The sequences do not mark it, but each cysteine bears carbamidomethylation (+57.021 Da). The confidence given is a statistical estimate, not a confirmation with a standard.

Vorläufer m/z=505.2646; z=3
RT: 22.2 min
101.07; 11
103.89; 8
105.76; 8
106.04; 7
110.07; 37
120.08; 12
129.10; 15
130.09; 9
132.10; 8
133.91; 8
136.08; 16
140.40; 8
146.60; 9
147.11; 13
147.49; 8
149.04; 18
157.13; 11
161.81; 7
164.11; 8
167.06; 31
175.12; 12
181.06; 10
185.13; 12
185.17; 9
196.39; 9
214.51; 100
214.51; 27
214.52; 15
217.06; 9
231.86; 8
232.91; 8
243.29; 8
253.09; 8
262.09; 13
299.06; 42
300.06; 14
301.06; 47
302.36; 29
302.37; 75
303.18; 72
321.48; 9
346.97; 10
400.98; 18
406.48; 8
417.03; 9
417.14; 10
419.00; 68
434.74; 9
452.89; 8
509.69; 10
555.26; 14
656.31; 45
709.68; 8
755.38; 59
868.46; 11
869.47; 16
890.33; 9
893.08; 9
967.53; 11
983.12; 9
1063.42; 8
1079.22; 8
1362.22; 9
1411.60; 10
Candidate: M[+15.9949]NTALVIVTHDQR (confidence 0.99)
Mods: oxidation on M1; Calculated monoisotopic mass: 1512.7719 Da; Error: +0.1 ppm; Matched intensity: 26%; Taxon: Legionella pneumophila; Stretches of unproven order: M1-N2, T3-L5, H10-D11
Explained peaks: 175.12 = y1, 303.18 = y2, 555.26 = y4, 656.31 = y5, 755.38 = y6, 868.46 = y7, 434.74 = y7 2+, 967.53 = y8, 262.09 = b2, 417.14 = b4-NH3, 101.07 = imm. Q, 110.07 = imm. H

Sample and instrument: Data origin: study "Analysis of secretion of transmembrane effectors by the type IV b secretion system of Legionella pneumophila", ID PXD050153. Sample from Legionella pneumophila. Enzyme used for proteolysis: trypsin. MS/MS on Q Exactive, fragmentation by HCD.